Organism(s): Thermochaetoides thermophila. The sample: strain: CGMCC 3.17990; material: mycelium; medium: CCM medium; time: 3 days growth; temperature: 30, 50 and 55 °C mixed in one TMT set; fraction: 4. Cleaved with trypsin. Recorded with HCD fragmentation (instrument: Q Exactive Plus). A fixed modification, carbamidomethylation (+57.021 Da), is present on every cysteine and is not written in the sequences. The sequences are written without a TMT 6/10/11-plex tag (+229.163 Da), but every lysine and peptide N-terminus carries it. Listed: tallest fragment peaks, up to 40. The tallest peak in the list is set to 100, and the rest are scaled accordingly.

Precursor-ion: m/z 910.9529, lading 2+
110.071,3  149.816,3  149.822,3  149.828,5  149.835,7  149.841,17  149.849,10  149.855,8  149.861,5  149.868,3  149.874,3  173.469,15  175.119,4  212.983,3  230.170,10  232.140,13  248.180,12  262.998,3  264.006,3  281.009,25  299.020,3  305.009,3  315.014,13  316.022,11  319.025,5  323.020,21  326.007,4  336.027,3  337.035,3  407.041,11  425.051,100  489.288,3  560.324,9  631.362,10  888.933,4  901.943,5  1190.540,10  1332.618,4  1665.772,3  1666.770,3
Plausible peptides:
  TGTAAPQTNASSSADGR: probable
Modified residues: only the fixed ones
Share of listed intensity explained: 18%
Backbone bonds with an ion: 5 of 16
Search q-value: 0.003
Source protein: RING-type E3 ubiquitin transferase (CTHT_0008370, G0S013)
Residues: 341-357
Protein's organism: Chaetomium thermophilum
Measured neutral mass: 1819.891 Da
Annotated peaks:
| m/z | ion |
|---|---|
| 175.119 | y1 |
| 230.170 | tag ion |
| 232.140 | y2 |
| 489.288 | b3 |
| 560.324 | b4 |
| 631.362 | b5 |
| 901.943 | prec-H2O++ |
| 1190.540 | y12 |
| 1332.618 | y14 |